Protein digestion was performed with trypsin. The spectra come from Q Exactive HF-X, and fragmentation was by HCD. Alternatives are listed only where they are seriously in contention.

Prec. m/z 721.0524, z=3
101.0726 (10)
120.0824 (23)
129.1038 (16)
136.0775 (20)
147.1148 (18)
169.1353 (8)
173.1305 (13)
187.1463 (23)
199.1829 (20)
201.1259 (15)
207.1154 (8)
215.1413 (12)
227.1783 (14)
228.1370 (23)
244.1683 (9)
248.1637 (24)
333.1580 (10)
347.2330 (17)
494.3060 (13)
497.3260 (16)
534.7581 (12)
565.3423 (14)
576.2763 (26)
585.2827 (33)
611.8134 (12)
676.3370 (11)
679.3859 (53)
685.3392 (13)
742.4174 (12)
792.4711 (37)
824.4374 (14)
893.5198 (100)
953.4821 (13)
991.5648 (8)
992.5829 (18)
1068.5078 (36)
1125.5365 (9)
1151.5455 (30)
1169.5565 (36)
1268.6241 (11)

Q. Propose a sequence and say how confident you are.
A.
* INLRPDDEDTVTLNAFVTK	0.99

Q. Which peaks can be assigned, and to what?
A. 893.5198 is y8 | 679.3859 is y6 | 792.4711 is y7 | 1169.5565 is b10 | 1068.5078 is b9 | 585.2827 is b10²⁺ | 1151.5455 is b10-H2O | 576.2763 is b10-H2O²⁺ | 248.1637 is y2 | 187.1463 is int. TL-CO | 120.0824 is immonium F | 228.1370 is b2 | 992.5829 is y9 | 147.1148 is y1 | 347.2330 is y3 | 129.1038 is y1-H2O | 497.3260 is b4 | 201.1259 is int. TV | 565.3423 is y5 | 824.4374 is b7 | 953.4821 is b8 | 494.3060 is y4 | 173.1305 is int. TV-CO | 685.3392 is b12²⁺ | 534.7581 is b9²⁺ | 215.1413 is int. TL | 676.3370 is b12-H2O²⁺ | 1268.6241 is b11 | 333.1580 is int. NAF